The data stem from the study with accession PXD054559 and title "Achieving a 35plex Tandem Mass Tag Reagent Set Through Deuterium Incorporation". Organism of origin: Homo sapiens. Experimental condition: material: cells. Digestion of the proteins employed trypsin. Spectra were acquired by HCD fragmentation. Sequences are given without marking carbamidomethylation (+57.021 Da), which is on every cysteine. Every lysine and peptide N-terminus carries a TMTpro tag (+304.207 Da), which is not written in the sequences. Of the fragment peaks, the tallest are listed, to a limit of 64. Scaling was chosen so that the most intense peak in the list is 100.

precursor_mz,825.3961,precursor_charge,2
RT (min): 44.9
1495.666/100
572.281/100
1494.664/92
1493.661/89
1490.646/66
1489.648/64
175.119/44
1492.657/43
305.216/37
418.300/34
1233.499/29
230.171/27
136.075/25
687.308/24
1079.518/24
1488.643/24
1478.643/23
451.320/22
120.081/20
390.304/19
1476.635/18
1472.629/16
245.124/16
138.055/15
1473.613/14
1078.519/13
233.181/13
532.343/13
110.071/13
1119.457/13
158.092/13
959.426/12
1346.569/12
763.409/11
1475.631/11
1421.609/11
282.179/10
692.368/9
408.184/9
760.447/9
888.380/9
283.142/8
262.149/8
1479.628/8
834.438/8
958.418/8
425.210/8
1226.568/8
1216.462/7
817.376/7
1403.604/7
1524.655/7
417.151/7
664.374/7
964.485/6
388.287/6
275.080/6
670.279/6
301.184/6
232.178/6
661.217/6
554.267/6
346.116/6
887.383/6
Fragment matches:
| m/z | ion |
|---|---|
| 175.119 | y1 |
| 262.149 | y2 |
| 425.210 | y3 |
| 572.281 | y4 |
| 687.308 | y5 |
| 887.383 | y7 |
| 958.418 | y8 |
| 418.300 | b1 |
| 532.343 | b2 |
| 692.368 | b3 |
| 763.409 | b4 |
| 834.438 | b5 |
| 1078.519 | b7 |
| 158.092 | y1-NH3 |
| 245.124 | y2-NH3 |
| 408.184 | y3-NH3 |
| 554.267 | y4-H2O |
| 670.279 | y5-NH3 |
| 390.304 | a1 |
| 664.374 | a3 |
| 346.116 | int(NCA) |
| 417.151 | int(NCAA) |
| 120.081 | immonium F |
| 136.075 | immonium Y |
| 305.216 | whole tag |
Proposed sequence: LNCAAEDFYSR [0.99]
Mods: only the fixed ones; Formula: C65[13C]7H109N17[15N]2O23S; Precursor mass error: -3.8 ppm; Intensity explained: 34%; Cleavages seen: 10 of 10; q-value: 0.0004; Protein's organism: Homo sapiens